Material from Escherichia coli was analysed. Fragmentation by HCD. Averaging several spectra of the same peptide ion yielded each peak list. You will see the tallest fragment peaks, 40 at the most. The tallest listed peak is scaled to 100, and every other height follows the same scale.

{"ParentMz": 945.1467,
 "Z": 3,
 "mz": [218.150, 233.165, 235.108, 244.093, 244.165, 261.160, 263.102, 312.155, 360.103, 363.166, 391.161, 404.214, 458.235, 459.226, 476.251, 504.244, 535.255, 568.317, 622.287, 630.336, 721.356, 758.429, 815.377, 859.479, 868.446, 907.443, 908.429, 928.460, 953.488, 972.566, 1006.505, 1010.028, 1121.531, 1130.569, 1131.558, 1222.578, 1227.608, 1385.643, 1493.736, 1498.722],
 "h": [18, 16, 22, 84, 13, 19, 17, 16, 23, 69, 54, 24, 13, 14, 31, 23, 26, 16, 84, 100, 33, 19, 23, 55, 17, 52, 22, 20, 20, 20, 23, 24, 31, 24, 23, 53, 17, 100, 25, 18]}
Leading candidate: DN[Deamidated]EVDKILGLEIGADDYITKPFNPR
Reliability: 0.90
Competing matches: none
Chemical formula: C126H197N31O43; Monoisotopic mass: 2832.4182 Da; Source protein: Aerobic respiration control protein ArcA (arcA, P0A9Q1); Residues: 84-108; Residues whose order the peaks leave open: D1-E3, V4-I7, G9-E11, G13-D16, P21-R25
Fragment assignments: 244.09 (int(GAD)) | 360.10 (b3) | 568.32 (y9²⁺) | 630.34 (y5) | 758.43 (y6) | 815.38 (b7) | 859.48 (y7) | 928.46 (b8) | 953.49 (y17²⁺) | 972.57 (y8) | 1010.03 (y18²⁺) | 1227.61 (b11) | 1493.74 (y13)